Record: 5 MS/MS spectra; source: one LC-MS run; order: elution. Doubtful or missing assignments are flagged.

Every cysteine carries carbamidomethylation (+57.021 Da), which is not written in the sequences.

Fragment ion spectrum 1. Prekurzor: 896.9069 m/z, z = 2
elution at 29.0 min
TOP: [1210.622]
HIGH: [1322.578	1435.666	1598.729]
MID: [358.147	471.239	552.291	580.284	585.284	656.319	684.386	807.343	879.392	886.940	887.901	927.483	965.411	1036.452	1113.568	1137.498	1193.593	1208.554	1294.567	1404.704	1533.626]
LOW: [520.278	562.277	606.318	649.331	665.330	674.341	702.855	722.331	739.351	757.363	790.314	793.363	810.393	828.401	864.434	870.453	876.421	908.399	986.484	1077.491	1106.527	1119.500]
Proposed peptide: GHYLNATAGTCE[Dehydrated]EM[Oxidation]IK [0.30]; else GHYLNATAGTCE[Dehydrated]EM[Oxidation]LK [0.30]; else GHYLNATAGTCEE[Dehydrated]M[Oxidation]IK [0.30]
Fragment matches (top candidate): [(1598.729, "y14"), (1435.666, "y13"), (1322.578, "y12"), (1208.554, "y11"), (358.147, "b3"), (1137.498, "y10"), (1036.452, "y9"), (965.411, "y8"), (807.343, "y6"), (1533.626, "b14"), (471.239, "b4"), (656.319, "b6"), (887.901, "p-H2O^2+"), (585.284, "b5"), (810.393, "b8-H2O"), (1119.500, "y10-H2O"), (757.363, "b7"), (986.484, "b10"), (828.401, "b8"), (908.399, "y7"), (739.351, "b7-H2O"), (790.314, "y6-NH3")]

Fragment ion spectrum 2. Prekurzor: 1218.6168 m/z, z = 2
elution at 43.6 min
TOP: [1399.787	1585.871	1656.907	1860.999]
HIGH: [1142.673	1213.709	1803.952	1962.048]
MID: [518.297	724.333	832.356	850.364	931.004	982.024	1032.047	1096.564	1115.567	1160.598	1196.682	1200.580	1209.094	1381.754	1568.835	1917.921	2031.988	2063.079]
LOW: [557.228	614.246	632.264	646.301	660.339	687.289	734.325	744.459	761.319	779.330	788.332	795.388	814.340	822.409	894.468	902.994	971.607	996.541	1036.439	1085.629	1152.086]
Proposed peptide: DQETTGFAWWAGNARLINLSGK via the M+1 peak [0.99]
Mods: none
Fragment matches: [(1585.871, "y14"), (1656.907, "y15"), (1399.787, "y13"), (1860.999, "y17"), (1213.709, "y12"), (1962.048, "y18"), (1142.673, "y11"), (1803.952, "y16"), (1209.094, "p-H2O^2+"), (1917.921, "b17"), (2031.988, "b18"), (2063.079, "y19"), (1160.598, "y21^2+"), (1381.754, "y13-H2O"), (1032.047, "y19^2+"), (518.297, "y5"), (931.004, "y17^2+"), (1196.682, "y12-NH3"), (1096.564, "y20^2+"), (850.364, "b8"), (832.356, "b8-H2O"), (1568.835, "y14-NH3"), (614.246, "b6-H2O"), (761.319, "b7-H2O"), (557.228, "b5-H2O"), (1036.439, "b9"), (779.330, "b7"), (1085.629, "y10"), (1152.086, "y21-NH3^2+"), (971.607, "y9"), (632.264, "b6"), (744.459, "y7")]

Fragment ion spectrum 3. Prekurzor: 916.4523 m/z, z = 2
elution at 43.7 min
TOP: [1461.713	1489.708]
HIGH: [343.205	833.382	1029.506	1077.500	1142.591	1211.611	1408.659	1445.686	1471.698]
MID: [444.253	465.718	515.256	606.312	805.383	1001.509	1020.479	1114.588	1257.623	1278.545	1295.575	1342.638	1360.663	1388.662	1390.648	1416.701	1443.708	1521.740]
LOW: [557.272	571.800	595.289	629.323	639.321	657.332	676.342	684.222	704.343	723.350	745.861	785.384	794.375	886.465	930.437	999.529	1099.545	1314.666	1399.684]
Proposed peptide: GIDRDFEPVLS[Formyl]MTPLN [0.90]
Mods: formylation on S11
Fragment matches: [(1489.708, "b13"), (1461.713, "a13"), (1471.698, "b13-H2O"), (833.382, "b7"), (343.205, "y3"), (1029.506, "b9"), (1142.591, "b10"), (1360.663, "a12"), (1388.662, "b12"), (1001.509, "a9"), (1114.588, "a10"), (444.253, "y4"), (805.383, "a7"), (1390.648, "y12"), (465.718, "b8^2+"), (515.256, "b9^2+"), (1257.623, "b11"), (629.323, "b11^2+"), (704.343, "b6"), (557.272, "b5"), (930.437, "b8"), (657.332, "PVLS[Formyl]MT internal"), (571.800, "b10^2+"), (999.529, "y9"), (676.342, "a6"), (785.384, "y7-H2O")]

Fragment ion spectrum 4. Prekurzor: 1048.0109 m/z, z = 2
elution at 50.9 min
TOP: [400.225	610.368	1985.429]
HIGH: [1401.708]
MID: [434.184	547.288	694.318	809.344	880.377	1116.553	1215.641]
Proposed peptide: [Formyl]-IYELM[Oxidation]DAVDDYIPIPQR [0.40]
Fragment matches: [(610.368, "y5"), (400.225, "y3"), (1401.708, "y12"), (1116.553, "y9"), (1215.641, "y10"), (434.184, "b3"), (880.377, "b7"), (809.344, "b6"), (694.318, "b5")]

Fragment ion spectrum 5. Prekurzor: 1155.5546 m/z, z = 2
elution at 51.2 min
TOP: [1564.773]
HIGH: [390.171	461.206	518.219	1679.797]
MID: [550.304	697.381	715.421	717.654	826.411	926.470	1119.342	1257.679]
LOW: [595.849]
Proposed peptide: [Formyl]-DVFAGIDPDLDAQVEFGAFQK [0.40]
Fragment matches: [(1564.773, "y14"), (1679.797, "y15"), (461.206, "b4"), (518.219, "b5"), (390.171, "b3"), (826.411, "y7"), (697.381, "y6"), (550.304, "y5")]

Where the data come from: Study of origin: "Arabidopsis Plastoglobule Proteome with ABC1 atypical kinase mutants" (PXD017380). Species of origin: Arabidopsis thaliana. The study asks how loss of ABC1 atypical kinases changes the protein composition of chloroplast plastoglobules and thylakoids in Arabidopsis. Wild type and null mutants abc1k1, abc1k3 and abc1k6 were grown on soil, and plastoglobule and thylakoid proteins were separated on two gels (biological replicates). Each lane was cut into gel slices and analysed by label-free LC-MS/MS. Conditions of this sample: strain: Col-0; time: 2.5 weeks growth; medium: soil, 16 hour photoperiod. Proteins were digested with trypsin. Mass spectrometer: Q Exactive.